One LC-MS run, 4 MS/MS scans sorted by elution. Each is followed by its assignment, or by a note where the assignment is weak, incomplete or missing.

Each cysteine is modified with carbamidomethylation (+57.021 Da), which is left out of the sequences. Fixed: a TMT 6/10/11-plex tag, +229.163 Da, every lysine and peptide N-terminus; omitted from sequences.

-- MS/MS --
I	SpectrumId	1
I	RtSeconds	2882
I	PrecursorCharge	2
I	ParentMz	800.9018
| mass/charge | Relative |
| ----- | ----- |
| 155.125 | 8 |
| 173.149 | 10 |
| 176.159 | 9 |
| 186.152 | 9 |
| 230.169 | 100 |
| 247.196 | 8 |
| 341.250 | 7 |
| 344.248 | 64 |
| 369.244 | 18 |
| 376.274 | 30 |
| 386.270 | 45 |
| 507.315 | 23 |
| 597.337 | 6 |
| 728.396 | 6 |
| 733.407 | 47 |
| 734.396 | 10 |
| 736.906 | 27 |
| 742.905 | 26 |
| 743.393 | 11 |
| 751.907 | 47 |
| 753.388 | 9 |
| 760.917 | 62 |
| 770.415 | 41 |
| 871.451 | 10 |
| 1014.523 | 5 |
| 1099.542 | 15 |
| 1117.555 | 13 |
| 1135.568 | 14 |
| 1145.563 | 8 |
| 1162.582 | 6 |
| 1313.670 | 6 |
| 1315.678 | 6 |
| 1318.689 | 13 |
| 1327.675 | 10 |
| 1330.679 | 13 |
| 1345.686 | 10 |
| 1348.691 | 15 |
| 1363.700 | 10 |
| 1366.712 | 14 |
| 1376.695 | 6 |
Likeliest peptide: RPMSS[Phospho]PEMK (confidence 0.90); RPMS[Phospho]SPEMK (confidence 0.10)
The fragments leave the site open.
PTMs: phosphorylation on S5
Elemental formula: C59[13C]8H116N15[15N]2O21PS2
Cleavages seen: 4 of 8
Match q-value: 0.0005
Peaks accounted for under the best match: intact tag 230.169 | y1 376.274 | b1 386.270 | y2 507.315 | b3-NH3 597.337 | y4 733.407 | p-H3PO4^2 751.907 | b5-H3PO4 770.415 | y8-H3PO4 1117.555

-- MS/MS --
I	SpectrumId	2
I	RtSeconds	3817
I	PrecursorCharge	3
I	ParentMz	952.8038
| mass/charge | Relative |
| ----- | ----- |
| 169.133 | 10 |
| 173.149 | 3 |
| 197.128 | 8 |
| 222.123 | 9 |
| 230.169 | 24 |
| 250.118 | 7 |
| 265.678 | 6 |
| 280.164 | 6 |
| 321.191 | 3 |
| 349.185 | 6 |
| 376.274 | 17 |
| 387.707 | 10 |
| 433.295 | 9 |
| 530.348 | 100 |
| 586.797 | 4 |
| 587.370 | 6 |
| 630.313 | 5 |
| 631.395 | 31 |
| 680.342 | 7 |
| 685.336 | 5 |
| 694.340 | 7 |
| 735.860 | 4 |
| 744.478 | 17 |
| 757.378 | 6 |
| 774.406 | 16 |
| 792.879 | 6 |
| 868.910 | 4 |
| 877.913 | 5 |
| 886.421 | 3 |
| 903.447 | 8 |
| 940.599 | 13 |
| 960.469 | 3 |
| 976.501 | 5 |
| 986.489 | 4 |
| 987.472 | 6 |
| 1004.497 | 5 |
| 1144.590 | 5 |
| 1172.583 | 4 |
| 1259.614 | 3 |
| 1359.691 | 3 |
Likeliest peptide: SRWDETPASQM[Oxidation]GGST[Phospho]PVLTPGK (confidence 0.75); SRWDETPASQM[Oxidation]GGS[Phospho]TPVLTPGK (confidence 0.20)
The fragments leave the site open.
Peaks accounted for under the best match: int. PV-CO 169.133 | int. PV 197.128 | intact tag 230.169 | y3^2 265.678 | b3-H2O^2 321.191 | y1 376.274 | b4^2 387.707 | y2 433.295 | y3 530.348 | b8^2 586.797 | b9^2 630.313 | y4 631.395 | b10-H2O^2 685.336 | b10^2 694.340 | y5 744.478 | b4-NH3 757.378 | b4 774.406 | b5-NH3 886.421 | b5 903.447 | y7 940.599 | a6 976.501 | b6-H2O 986.489 | b6-NH3 987.472 | b6 1004.497 | a8 1144.590 | b8 1172.583 | b9 1259.614

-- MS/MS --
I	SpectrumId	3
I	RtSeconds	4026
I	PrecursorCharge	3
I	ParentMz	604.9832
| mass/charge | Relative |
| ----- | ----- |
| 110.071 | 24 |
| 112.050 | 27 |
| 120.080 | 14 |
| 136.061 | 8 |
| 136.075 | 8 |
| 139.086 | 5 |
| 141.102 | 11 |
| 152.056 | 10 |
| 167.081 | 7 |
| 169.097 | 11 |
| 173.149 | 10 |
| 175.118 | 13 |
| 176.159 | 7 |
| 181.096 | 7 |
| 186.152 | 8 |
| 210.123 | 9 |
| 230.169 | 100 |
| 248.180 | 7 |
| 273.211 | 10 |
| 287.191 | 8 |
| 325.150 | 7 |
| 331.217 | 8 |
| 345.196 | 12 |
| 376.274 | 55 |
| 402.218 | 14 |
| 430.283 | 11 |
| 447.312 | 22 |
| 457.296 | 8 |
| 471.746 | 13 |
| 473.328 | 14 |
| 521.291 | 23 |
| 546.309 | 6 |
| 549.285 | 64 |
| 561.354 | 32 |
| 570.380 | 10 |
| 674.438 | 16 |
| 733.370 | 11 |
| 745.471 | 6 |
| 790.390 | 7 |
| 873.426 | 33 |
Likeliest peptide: DGFPSGT[Phospho]PALNAK (confidence 0.99)
PTMs: phosphorylation on T7
Elemental formula: C72[13C]8H128N17[15N]2O26P
Cleavages seen: 10 of 12
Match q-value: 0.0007
Peaks accounted for: imm(F) 120.080 | int. PA-CO 141.102 | int. PA 169.097 | intact tag 230.169 | b1 345.196 | y1 376.274 | b2 402.218 | y2-NH3 430.283 | y2 447.312 | a3 521.291 | b3 549.285 | y3 561.354 | y4 674.438 | b5 733.370 | y5 745.471 | b6 790.390 | b7-H3PO4 873.426

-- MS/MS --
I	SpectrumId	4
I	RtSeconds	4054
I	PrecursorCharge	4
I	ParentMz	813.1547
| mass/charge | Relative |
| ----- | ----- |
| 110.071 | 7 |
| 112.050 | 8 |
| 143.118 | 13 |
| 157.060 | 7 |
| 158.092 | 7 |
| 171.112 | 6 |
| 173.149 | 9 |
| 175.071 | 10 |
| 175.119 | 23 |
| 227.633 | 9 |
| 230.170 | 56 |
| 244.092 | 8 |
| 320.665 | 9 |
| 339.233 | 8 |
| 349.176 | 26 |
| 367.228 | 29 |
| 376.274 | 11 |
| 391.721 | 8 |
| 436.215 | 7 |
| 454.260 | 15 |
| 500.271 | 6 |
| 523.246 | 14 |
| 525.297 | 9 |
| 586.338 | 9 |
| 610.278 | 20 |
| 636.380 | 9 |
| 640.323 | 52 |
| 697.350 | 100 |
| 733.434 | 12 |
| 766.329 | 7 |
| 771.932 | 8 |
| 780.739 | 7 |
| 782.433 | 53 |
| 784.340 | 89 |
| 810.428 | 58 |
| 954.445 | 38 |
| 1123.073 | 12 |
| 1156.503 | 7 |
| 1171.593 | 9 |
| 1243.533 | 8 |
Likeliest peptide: HSADGIPPTVLRS[Phospho]PVGLSSDGISSSSSSSR (confidence 0.75); HSADGIPPT[Phospho]VLRSPVGLSSDGISSSSSSSR (confidence 0.20)
The fragments leave the site open.
Peaks accounted for under the best match: imm(H) 110.071 | int. GI-CO 143.118 | int. SS-H2O 157.060 | y1-NH3 158.092 | int. GI 171.112 | int. SS 175.071 | y1 175.119 | b2^2 227.633 | intact tag 230.170 | int. ADG 244.092 | b4^2 320.665 | a1 339.233 | b5^2 349.176 | b1 367.228 | y4 436.215 | b2 454.260 | y5 523.246 | b3 525.297 | y6 610.278 | b4 640.323 | b5 697.350 | y8-H2O 766.329 | b13-H3PO4^2 771.932 | a6 782.433 | y8 784.340 | b6 810.428 | y10 954.445 | y23-H3PO4^2 1123.073 | y12 1156.503 | y24-H3PO4^2 1171.593 | y13 1243.533

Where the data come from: Biological source: Homo sapiens. The study asks how pancreatic cancer cells adapt to pharmacologic inhibition of the amino acid transporter LAT1. MIA PaCa-2 cells were treated with the LAT1 inhibitor JPH203, and a second experiment combined it with the AKT inhibitor MK-2206. Each experiment is one TMT-multiplexed set: the phosphoproteomics set was enriched by IMAC and run as several fractions, and the combination set was run as two runs. Cleavage enzyme: trypsin. Acquired on Q Exactive.